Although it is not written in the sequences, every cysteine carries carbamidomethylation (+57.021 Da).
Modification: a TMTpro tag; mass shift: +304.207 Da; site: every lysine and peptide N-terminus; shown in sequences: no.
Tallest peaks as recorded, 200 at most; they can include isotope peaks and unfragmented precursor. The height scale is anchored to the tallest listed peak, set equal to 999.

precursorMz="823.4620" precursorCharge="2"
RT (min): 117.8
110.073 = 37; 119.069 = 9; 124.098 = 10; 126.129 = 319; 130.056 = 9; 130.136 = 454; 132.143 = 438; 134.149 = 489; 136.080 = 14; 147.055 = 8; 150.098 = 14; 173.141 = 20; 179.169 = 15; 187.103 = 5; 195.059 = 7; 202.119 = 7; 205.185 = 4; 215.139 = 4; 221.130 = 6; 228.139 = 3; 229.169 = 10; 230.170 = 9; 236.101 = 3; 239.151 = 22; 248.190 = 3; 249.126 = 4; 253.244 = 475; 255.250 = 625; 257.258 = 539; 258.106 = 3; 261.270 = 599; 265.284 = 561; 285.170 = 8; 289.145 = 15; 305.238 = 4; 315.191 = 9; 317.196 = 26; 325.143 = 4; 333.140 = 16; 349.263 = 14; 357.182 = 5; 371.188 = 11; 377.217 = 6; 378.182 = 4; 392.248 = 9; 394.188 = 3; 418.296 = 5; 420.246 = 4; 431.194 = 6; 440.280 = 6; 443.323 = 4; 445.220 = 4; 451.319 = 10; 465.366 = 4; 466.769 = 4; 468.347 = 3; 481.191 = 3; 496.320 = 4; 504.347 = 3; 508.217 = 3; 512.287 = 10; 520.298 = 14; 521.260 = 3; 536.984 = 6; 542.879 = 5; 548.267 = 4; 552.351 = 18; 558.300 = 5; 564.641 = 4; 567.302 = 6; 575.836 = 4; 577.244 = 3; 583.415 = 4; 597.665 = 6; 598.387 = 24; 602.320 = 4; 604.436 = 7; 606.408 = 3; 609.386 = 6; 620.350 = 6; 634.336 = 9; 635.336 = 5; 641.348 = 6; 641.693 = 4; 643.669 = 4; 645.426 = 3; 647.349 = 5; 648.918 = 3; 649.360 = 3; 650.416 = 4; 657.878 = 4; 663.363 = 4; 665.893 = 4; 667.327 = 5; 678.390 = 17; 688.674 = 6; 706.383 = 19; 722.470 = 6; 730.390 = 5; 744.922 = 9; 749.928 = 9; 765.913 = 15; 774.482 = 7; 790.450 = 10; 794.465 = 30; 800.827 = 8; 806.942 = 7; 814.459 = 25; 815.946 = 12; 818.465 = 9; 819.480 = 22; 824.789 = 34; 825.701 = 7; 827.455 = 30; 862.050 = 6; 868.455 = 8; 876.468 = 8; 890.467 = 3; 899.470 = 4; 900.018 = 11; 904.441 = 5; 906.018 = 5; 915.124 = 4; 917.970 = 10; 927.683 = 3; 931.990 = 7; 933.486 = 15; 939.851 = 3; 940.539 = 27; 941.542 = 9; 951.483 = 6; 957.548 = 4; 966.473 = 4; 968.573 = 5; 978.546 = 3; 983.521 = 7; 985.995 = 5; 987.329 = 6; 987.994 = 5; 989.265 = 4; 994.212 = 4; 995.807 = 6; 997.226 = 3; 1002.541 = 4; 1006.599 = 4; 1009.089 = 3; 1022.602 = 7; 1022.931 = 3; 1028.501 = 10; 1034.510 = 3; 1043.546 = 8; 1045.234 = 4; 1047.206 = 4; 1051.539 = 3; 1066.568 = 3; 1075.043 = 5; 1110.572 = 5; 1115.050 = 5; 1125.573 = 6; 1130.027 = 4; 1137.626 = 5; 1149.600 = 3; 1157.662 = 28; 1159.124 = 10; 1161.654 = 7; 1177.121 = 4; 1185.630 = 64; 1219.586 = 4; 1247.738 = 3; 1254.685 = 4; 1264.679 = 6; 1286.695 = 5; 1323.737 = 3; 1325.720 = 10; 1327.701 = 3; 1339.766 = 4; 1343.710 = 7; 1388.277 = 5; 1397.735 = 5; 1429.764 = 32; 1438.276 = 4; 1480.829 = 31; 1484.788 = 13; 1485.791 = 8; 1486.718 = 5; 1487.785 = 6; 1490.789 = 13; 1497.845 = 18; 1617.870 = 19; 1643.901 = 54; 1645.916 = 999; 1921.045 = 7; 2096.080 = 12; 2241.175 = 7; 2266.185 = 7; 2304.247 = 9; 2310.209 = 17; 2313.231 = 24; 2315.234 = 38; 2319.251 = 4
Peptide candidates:
- SQWLNDKF, probability 75%
Measured neutral mass: 1644.909 Da
Peak assignments:
| m/z | ion |
|---|---|
| 1645.916 | precursor |
| 134.149 | reporter ion |
| 130.136 | reporter ion |
| 132.143 | reporter ion |
| 126.129 | reporter ion |
| 1480.829 | b7 |
| 827.455 | y4 |
| 940.539 | y5 |
| 814.459 | precursor-H2O++ |
| 598.387 | y2 |
| 706.383 | b3 |
| 678.390 | a3 |
| 520.298 | b2 |
| 392.248 | b1 |
| 941.542 | y5 13C |
| 1254.685 | y7 |

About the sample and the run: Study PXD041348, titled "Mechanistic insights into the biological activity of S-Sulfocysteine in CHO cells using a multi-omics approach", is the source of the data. Taxonomy: Cricetulus griseus. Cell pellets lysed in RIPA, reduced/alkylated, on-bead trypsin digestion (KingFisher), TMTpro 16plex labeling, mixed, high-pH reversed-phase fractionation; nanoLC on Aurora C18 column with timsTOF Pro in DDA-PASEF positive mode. Enzyme: trypsin. Tandem mass spectra were obtained on timsTOF Pro.